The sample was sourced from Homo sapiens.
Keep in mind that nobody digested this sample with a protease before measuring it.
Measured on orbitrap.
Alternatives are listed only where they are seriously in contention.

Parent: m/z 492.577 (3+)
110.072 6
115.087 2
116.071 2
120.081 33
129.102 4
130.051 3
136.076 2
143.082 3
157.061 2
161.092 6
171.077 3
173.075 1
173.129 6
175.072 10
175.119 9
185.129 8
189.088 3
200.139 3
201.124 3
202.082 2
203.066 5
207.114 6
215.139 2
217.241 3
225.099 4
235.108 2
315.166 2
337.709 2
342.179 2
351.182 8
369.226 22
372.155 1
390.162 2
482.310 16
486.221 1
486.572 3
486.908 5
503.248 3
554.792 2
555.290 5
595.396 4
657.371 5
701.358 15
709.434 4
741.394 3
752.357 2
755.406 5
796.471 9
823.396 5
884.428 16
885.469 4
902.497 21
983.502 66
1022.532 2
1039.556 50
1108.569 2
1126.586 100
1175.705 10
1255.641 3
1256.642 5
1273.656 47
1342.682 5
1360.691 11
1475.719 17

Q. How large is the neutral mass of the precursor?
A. Computed: 1474.709 Da. Method: (m/z − 1.00728) × 3.

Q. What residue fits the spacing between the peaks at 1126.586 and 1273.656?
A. The step is 147.070; phenylalanine (F) has residue mass 147.068 and matches it.

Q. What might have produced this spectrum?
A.
- DSFSHNNPVRFR (confidence 0.99)

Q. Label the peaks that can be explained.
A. 1126.586 -> y9; 1039.556 -> y8; 1273.656 -> y10; 120.081 -> imm F; 902.497 -> y7; 1475.719 -> prec; 1360.691 -> y11; 175.072 -> a2; 175.119 -> y1; 207.114 -> internal SF-CO; 110.072 -> imm H; 203.066 -> b2; 486.908 -> prec-H2O^3+ M+1; 1342.682 -> y11-H2O; 555.290 -> y9-NH3^2+; 225.099 -> internal SH; 885.469 -> y7-NH3; 486.572 -> prec-H2O^3+; 1255.641 -> y10-H2O; 1022.532 -> y8-NH3; 337.709 -> y5^2+; 554.792 -> y9-H2O^2+; 235.108 -> internal SF; 1108.569 -> y9-H2O
Likely interfering peptide: STSNIIPPR (2+), giving 189.088 -> b2; 369.226 -> y3; 390.162 -> b4; 482.310 -> y4; 503.248 -> b5; 595.396 -> y5; 709.434 -> y6; 796.471 -> y7